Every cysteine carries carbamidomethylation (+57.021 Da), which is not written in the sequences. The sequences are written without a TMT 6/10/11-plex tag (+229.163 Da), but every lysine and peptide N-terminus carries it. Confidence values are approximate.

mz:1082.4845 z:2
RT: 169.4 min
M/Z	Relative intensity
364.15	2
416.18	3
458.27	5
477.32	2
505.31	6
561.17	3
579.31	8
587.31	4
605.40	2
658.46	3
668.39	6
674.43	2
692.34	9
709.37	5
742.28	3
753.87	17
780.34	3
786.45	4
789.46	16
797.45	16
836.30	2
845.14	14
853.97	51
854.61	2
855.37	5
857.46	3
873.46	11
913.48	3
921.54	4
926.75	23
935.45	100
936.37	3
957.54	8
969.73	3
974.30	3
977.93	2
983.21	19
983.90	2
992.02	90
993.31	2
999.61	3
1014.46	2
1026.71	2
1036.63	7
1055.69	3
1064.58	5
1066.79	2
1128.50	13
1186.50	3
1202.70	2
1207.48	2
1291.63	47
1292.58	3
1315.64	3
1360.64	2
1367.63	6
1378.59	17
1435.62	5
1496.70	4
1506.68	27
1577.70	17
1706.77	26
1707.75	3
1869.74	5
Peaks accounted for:
458.27  y_3 +YLY
587.31  y_4 +E
658.46  y_5 +A
786.45  y_7 +GA
873.46  y_8 +S
1036.63  y_9 +Y
1207.48  y_11 +GN
1367.63  y_12 +C
1496.70  y_13 +E
505.31  b_2 +FQ
668.39  b_3 +Y
797.45  b_4 +E
957.54  b_5 +C
1014.46  b_6 +G
1128.50  b_7 +N
1291.63  b_8 +Y
1378.59  b_9 +S
1435.62  b_10 +G
1506.68  b_11 +A
1577.70  b_12 +A
1706.77  b_13 +E
1869.74  b_14 +Y
855.37  y_8-H2O
780.34  b_4-NH3
1360.64  b_9-H2O
477.32  a_2
1292.58  b_8+i
1707.75  b_13+i
Suggested sequence: FQYECGNYSGAAEYLY (99%)
Mods: only the fixed ones
Bond coverage: 13 of 15
Taxon: Homo sapiens
Measured neutral mass: 2162.954 Da
Termini: one end was not made by the enzyme
Stretches of unproven order: F1-Q2, L15-Y16

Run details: Source species: Homo sapiens. Sample details: run type: fraction series; strain: Jurkat; material: cells; health: T-cell acute lymphoblastic leukemia cell line; time: 4 hours; tmt channels: vehicle (DMSO) x3, ALV1 1 µM, ALV2 1 µM; fraction: 23. The digesting enzyme was trypsin. Which instrument and fragmentation? Orbitrap Fusion Lumos and CID. Expect fragment mass errors of up to 0.5 m/z.